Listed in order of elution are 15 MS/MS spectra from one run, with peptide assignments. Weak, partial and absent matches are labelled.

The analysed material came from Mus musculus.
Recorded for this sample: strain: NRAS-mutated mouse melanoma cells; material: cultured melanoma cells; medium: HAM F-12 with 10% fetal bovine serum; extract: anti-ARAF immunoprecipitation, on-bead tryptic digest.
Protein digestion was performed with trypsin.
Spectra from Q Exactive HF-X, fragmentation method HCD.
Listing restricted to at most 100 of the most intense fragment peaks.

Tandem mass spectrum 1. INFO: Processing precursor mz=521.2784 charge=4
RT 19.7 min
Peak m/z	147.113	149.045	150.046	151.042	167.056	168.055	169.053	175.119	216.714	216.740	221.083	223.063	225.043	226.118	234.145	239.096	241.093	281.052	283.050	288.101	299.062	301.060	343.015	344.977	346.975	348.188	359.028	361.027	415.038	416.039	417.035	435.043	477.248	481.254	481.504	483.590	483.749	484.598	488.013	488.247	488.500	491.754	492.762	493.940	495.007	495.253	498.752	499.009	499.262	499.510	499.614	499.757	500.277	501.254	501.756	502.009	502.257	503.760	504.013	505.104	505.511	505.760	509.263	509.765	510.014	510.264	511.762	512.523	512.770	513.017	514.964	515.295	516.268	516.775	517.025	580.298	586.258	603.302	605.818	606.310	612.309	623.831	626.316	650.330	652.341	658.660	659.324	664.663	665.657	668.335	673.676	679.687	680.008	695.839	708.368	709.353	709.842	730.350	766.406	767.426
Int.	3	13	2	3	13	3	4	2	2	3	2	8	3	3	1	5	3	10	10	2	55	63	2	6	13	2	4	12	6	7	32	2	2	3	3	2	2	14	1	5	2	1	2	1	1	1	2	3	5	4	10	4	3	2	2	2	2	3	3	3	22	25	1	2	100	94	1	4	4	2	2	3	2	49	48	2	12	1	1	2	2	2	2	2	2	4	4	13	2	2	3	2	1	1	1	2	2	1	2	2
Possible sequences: unassigned

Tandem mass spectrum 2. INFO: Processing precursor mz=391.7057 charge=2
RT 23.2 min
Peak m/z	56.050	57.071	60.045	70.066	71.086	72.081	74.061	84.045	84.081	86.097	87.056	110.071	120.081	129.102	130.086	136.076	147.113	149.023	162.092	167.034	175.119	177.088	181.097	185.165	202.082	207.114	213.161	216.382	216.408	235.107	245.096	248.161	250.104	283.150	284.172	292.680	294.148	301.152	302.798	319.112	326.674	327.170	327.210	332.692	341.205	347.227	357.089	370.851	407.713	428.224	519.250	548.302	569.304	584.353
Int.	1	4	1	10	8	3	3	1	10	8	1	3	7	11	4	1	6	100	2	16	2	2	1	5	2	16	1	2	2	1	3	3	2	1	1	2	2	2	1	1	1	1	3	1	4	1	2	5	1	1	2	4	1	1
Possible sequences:
  SFSNVTK (uncertain)
Fragment assignments: 60.045 is a1+; 72.081 is imm. V; 74.061 is imm. T; 84.081 is imm. K-NH3; 87.056 is imm. N; 120.081 is imm. F; 129.102 is y1-H2O+; 130.086 is y1-NH3+; 147.113 is y1+; 207.114 is a2+; 235.107 is b2+; 248.161 is y2+; 294.148 is a3+; 347.227 is y3+; 548.302 is y5+

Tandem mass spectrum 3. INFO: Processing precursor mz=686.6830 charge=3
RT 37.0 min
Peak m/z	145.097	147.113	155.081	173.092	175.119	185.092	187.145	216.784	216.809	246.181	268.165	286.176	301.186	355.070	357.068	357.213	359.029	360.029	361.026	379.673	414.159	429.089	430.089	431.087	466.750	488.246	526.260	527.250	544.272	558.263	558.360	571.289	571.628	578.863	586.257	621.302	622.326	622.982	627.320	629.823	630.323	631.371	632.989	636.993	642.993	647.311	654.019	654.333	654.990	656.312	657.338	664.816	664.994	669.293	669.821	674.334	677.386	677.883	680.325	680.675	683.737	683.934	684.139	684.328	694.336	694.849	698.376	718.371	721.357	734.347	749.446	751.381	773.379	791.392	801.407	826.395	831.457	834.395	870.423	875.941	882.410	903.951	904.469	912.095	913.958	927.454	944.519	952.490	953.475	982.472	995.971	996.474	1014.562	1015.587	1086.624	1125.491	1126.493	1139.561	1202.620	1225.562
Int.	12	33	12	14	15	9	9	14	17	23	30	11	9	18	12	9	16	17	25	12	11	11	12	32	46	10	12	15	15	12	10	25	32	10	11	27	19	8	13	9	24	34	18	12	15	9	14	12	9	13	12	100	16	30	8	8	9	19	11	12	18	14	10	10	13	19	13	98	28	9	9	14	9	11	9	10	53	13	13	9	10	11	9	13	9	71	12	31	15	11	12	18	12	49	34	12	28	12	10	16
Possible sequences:
  GPPGPAGTNGIPGTRGPSGEPGK (uncertain)
Fragment assignments: 147.113 is y1+; 155.081 is b2+; 301.186 is y3+; 657.338 is b15-NH3++; 680.675 is parent-H2O+++; 791.392 is y17++; 870.423 is b20-H2O++; 903.951 is y20++; 952.490 is y21++; 1139.561 is y12+

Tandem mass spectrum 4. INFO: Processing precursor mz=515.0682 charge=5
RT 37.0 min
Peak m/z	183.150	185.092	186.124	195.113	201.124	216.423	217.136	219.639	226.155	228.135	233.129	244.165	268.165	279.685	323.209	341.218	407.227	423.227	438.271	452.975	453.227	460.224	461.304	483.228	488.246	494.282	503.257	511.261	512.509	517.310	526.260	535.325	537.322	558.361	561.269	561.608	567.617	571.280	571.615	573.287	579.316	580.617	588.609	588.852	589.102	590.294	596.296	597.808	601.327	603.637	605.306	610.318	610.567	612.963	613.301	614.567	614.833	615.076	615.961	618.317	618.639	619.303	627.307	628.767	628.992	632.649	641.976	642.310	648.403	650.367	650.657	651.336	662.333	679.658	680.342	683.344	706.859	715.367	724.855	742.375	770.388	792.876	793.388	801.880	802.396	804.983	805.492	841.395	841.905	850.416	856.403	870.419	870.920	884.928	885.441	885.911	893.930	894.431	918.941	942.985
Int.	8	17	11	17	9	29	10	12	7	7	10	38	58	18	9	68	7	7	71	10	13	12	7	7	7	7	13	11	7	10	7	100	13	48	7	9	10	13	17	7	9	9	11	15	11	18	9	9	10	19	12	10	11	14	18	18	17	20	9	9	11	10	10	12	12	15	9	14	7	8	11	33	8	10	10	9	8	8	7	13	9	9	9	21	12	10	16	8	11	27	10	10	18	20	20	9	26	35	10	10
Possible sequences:
  SPYGKGPPFNQERGPSSHLPPPPK (probable)
Mods: none
Precursor error: +0.6 ppm
Protein match: Protein PRRC2C (Prrc2c, Q3TLH4)
Fragment assignments: 185.092 is b2+; 219.639 is y4++; 226.155 is y2-H2O+; 244.165 is y2+; 268.165 is y5++; 323.209 is y3-H2O+; 341.218 is y3+; 438.271 is y4+; 503.257 is internal PYGKG; 535.325 is y5+; 590.294 is b6+; 596.296 is b17+++; 628.992 is y17+++; 641.976 is b18+++; 642.310 is b18+++ 13C; 648.403 is y6+; 841.395 is b16-H2O++; 841.905 is b16-NH3++; 850.416 is b16++; 884.928 is b17-H2O++; 893.930 is b17++; 894.431 is b17++ 13C; 942.985 is y17++

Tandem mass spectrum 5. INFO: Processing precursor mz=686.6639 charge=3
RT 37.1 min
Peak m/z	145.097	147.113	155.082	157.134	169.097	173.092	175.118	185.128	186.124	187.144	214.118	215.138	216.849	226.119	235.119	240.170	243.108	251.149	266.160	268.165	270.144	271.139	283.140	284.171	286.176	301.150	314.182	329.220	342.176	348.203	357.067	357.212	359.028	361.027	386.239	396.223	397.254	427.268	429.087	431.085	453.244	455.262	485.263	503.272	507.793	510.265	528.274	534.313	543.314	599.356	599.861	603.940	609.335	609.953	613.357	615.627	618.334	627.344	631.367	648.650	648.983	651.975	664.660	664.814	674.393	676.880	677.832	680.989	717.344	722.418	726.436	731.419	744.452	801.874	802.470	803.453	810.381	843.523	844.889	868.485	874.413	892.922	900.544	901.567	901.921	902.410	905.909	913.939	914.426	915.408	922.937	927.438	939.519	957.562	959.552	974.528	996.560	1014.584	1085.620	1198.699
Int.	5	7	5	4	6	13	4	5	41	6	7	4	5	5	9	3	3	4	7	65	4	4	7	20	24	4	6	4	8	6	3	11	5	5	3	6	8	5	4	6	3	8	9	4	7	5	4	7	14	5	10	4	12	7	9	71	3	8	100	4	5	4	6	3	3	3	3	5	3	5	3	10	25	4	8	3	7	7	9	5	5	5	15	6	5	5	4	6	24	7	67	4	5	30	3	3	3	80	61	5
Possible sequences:
  NVPQGETEREYFNRYR (uncertain)
Fragment assignments: 175.118 is y1+; 186.124 is a2+; 214.118 is b2+; 615.627 is y14+++; 648.650 is y15+++; 648.983 is y15+++ 13C; 680.989 is parent-NH3+++; 717.344 is y10++; 801.874 is y12-NH3++; 810.381 is y12++; 874.413 is y13++; 913.939 is y14-H2O++; 914.426 is y14-NH3++; 922.937 is y14++

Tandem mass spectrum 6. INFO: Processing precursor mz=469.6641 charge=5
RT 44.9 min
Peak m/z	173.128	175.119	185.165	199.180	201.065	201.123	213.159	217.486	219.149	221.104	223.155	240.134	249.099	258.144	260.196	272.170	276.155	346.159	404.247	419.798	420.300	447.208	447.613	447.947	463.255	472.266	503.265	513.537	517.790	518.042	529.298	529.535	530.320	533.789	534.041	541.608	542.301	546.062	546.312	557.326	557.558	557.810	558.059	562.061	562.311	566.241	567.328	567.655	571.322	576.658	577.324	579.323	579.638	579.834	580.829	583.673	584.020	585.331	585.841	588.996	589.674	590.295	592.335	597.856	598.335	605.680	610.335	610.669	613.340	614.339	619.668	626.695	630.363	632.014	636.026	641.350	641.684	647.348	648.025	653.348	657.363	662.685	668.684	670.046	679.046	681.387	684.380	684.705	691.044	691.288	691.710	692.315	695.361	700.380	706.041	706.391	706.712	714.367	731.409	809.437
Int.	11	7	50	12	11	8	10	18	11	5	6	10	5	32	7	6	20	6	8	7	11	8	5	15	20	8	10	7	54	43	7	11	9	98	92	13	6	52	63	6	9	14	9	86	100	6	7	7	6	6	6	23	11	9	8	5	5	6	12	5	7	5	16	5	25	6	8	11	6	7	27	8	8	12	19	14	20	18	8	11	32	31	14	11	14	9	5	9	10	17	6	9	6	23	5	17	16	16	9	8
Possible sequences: no reliable match

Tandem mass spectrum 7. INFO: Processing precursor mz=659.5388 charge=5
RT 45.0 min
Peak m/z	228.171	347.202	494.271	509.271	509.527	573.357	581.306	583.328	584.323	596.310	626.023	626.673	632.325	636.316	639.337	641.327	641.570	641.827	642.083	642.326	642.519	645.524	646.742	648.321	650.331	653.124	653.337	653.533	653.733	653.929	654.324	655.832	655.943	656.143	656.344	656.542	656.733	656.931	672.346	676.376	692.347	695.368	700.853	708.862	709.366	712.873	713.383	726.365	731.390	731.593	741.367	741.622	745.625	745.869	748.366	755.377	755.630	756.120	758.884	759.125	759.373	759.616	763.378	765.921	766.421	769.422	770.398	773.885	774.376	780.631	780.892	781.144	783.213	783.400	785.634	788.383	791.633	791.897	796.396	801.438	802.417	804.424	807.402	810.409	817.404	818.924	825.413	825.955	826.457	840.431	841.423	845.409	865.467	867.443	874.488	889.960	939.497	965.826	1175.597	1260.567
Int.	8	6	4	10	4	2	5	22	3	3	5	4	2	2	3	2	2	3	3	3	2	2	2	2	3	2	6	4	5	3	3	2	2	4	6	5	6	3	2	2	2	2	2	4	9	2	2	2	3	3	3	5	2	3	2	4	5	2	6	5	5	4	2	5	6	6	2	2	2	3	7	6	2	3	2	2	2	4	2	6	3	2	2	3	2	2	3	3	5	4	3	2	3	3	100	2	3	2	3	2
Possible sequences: no reliable match

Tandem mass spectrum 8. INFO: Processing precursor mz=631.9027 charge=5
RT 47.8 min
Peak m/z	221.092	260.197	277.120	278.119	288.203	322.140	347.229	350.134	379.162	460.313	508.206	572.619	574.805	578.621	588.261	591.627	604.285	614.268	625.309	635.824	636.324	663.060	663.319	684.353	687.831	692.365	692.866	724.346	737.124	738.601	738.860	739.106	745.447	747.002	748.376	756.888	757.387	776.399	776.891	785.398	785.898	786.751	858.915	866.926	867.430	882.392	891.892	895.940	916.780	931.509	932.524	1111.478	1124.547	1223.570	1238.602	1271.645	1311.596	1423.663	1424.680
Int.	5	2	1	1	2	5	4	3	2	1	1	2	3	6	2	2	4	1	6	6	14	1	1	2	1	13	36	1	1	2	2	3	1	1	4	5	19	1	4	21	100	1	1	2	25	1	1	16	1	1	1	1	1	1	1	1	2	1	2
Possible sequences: unidentified

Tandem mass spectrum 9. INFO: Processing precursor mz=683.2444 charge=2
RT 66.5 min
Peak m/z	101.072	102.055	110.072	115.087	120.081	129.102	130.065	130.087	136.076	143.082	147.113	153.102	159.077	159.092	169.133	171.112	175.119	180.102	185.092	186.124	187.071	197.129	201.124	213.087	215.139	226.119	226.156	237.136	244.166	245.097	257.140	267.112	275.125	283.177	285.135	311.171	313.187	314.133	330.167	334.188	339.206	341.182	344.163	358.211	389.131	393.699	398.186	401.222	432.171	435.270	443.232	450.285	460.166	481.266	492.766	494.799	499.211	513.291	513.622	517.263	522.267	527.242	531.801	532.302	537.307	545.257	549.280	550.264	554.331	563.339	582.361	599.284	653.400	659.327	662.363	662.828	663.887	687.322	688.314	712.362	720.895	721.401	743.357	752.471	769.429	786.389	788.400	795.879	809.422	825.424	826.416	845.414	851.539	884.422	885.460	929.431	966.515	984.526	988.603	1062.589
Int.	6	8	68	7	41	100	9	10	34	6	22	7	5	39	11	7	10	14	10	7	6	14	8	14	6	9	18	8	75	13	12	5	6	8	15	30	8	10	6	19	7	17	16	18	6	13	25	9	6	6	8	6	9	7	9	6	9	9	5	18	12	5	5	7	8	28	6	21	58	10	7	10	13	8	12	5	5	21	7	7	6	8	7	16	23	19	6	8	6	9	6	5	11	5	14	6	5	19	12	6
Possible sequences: none found
Seems to contain ions of: IM(+15.99)HFPTWVDLKGEDSVPDTVHHVVVPVNPK [z=5] - 147.113 is y1+; 244.166 is y2+; 358.211 is y3+; 398.186 is b3+; 545.257 is b4+; 554.331 is y5+; 653.400 is y6+; 743.357 is b6+; 752.471 is y7+; 851.539 is y8+; 929.431 is b7+

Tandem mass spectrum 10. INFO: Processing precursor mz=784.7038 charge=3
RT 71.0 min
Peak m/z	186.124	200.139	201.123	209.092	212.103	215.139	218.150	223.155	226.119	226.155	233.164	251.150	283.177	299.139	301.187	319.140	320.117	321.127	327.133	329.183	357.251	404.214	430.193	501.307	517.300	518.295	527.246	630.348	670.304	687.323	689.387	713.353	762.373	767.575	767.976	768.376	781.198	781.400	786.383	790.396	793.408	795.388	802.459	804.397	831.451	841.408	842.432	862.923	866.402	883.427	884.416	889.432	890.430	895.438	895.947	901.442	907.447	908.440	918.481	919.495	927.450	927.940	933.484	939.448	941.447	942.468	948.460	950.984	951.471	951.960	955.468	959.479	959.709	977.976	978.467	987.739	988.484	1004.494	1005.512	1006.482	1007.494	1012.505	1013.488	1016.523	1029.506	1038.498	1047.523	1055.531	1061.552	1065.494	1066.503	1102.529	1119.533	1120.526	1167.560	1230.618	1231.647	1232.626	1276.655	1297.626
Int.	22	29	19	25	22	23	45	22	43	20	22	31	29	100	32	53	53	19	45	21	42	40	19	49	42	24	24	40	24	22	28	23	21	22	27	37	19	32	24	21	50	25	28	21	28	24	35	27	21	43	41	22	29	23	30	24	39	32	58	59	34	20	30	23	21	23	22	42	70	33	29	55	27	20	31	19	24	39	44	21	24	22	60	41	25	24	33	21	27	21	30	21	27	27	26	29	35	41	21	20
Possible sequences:
  YYATEFDWNTQMISVREAK (probable)
Mods: none
Precursor error: +0.1 ppm
Protein match: Poly(A) RNA polymerase GLD2 (Tent2, Q91YI6)
Fragment assignments: 200.139 is y2-H2O+; 201.123 is y2-NH3+; 218.150 is y2+; 299.139 is a2+; 327.133 is b2+; 329.183 is y3-H2O+; 689.387 is y6+; 862.923 is y14++; 927.450 is y15++; 977.976 is y16++; 1004.494 is y17-H2O++; 1013.488 is y17++; 1276.655 is y11+
Probable second peptide in the scan: NGFIQSLKDDPSQSTNVLGEAK [z=3] - 319.140 is b3+; 404.214 is y4+; 517.300 is y5+; 831.451 is y8+; 918.481 is y9+

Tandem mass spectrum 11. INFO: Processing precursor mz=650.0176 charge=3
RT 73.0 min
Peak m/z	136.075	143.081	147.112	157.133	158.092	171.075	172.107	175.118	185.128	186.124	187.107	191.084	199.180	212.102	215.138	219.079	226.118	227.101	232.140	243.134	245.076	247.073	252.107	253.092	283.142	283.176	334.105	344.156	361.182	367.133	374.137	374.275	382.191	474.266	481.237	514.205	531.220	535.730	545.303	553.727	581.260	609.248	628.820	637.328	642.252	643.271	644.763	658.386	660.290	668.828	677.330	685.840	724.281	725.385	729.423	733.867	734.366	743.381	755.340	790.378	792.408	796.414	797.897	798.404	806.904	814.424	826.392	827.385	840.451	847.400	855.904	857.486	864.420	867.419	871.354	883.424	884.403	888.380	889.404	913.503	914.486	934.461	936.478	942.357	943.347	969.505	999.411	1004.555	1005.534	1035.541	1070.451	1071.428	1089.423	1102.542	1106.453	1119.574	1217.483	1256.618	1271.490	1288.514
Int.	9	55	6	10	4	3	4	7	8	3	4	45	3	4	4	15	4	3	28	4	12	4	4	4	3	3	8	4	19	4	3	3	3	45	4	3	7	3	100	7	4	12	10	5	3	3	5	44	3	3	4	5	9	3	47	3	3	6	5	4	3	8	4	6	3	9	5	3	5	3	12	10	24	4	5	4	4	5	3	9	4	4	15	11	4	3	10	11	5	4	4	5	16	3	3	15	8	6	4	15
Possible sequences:
  MLHFLTAVVGSTCDVKVK (probable)
Mods: none
Precursor error: -0.6 ppm
Protein match: Ataxin-2-like protein (Atxn2l, Q7TQH0)
Fragment assignments: 147.112 is y1+; 374.275 is y3+; 382.191 is b3+; 725.385 is b6-H2O+; 743.381 is b6+; 796.414 is b7-H2O+; 814.424 is b7+; 913.503 is b8+; 936.478 is y9+; 1035.541 is y10+

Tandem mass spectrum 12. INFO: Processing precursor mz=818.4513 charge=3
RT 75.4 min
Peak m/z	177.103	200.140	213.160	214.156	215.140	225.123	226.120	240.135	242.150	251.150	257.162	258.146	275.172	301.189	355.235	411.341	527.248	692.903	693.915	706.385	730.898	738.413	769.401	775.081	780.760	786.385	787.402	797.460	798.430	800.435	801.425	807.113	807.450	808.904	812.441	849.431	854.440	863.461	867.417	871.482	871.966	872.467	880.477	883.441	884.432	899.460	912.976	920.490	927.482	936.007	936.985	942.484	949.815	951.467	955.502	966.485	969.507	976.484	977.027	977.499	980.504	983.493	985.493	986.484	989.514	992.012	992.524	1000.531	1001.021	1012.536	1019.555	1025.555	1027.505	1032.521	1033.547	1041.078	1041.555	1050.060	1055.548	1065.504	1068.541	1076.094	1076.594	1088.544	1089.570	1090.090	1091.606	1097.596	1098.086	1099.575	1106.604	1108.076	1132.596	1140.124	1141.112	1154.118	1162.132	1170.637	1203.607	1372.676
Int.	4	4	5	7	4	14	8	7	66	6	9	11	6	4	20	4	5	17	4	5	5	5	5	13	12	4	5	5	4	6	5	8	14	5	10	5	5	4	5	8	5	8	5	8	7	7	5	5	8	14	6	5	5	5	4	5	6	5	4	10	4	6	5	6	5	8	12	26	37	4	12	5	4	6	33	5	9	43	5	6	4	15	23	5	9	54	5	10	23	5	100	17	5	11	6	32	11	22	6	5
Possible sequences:
  IQLVEEELDRAQERLATALQK (secure)
Mods: none
Precursor error: +1.4 ppm
Fragment assignments: 213.160 is internal LV; 214.156 is a2+; 225.123 is b2-NH3+; 242.150 is b2+; 257.162 is y2-H2O+; 258.146 is y2-NH3+; 275.172 is y2+; 355.235 is b3+; 692.903 is y12++; 780.760 is y20+++; 812.441 is parent-H2O+++; 871.482 is y15++; 927.482 is y16-NH3++; 936.007 is y16++; 989.514 is b17-NH3++; 992.012 is y17-NH3++; 1000.531 is y17++; 1033.547 is b18++; 1041.555 is y18-NH3++; 1050.060 is y18++; 1090.090 is b19++; 1097.596 is y19-H2O++; 1098.086 is y19-NH3++; 1106.604 is y19++; 1154.118 is b20++; 1162.132 is y20-NH3++; 1170.637 is y20++

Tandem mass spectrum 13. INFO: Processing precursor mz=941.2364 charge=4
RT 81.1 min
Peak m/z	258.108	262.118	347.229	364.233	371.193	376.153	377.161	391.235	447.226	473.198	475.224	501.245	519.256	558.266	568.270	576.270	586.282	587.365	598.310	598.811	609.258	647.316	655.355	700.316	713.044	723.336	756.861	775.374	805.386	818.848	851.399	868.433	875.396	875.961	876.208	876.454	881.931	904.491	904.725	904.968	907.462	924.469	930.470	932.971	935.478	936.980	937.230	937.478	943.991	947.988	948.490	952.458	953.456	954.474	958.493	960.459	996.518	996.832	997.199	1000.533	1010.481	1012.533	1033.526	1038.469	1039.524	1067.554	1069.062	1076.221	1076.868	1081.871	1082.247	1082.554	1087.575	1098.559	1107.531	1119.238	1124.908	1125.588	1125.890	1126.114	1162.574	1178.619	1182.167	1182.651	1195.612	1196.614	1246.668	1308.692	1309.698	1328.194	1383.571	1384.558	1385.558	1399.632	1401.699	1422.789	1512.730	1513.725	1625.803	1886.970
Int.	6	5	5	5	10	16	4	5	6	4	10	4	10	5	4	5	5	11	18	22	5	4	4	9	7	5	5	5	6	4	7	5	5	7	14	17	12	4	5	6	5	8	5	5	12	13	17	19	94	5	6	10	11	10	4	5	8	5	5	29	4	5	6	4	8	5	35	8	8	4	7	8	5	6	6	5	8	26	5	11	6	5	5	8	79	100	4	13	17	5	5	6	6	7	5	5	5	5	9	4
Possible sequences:
  FNKEQQNAFYEILHLPNLNEEQRNGFIQSLK (probable)
Mods: none
Precursor error: +5.4 ppm
Protein match: Immunoglobulin G-binding protein A (spa, P38507)
Fragment assignments: 262.118 is b2+; 347.229 is y3+; 364.233 is internal ILH; 501.245 is b4-H2O+; 519.256 is b4+; 568.270 is internal PNLNE; 647.316 is b5+; 700.316 is b11++; 713.044 is y18+++; 756.861 is b12++; 775.374 is b6+; 875.961 is y29++++; 876.208 is y29++++ 13C; 876.454 is y29++++ 13C2; 881.931 is b14++; 935.478 is y16-NH3++; 936.980 is parent-NH3++++; 937.230 is parent-NH3++++ 13C; 937.478 is parent-NH3++++ 13C2; 943.991 is y16++; 958.493 is y24+++; 960.459 is b8+; 996.518 is y25+++; 1000.533 is y17++; 1069.062 is y18++; 1107.531 is b9+; 1124.908 is y28+++; 1246.668 is y21++; 1328.194 is y22++; 1399.632 is b11+; 1512.730 is b12+; 1513.725 is b12+ 13C; 1625.803 is b13+; 1886.970 is y16+

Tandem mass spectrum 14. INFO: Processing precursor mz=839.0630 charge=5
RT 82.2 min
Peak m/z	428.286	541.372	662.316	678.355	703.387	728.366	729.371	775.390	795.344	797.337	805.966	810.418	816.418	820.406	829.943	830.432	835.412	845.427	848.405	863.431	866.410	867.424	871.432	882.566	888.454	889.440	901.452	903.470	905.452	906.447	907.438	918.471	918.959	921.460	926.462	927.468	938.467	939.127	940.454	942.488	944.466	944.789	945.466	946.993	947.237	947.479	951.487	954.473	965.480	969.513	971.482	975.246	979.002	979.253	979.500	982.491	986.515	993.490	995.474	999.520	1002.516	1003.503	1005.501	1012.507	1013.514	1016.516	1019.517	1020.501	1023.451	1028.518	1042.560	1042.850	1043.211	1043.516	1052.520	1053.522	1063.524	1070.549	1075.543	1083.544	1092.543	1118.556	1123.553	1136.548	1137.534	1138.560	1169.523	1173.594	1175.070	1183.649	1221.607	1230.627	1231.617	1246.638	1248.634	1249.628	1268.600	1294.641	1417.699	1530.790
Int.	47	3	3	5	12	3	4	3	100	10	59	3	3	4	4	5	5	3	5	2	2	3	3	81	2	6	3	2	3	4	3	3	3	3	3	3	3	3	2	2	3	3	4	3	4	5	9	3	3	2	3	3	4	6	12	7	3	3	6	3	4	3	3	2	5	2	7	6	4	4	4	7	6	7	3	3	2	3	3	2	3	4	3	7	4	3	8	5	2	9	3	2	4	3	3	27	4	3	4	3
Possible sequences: no peptide assigned

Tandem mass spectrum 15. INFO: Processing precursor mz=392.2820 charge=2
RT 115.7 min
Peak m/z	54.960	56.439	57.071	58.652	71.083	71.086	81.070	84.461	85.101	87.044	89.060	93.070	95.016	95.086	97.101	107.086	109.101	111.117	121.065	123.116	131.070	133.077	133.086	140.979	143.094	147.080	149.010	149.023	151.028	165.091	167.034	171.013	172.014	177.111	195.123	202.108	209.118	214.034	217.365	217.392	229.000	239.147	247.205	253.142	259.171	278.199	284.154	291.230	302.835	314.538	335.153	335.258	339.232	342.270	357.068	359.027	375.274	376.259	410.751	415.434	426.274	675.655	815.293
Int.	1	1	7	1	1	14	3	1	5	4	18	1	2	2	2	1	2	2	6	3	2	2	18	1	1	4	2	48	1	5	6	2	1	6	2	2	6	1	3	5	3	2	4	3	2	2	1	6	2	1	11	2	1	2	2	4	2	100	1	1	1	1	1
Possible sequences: not identified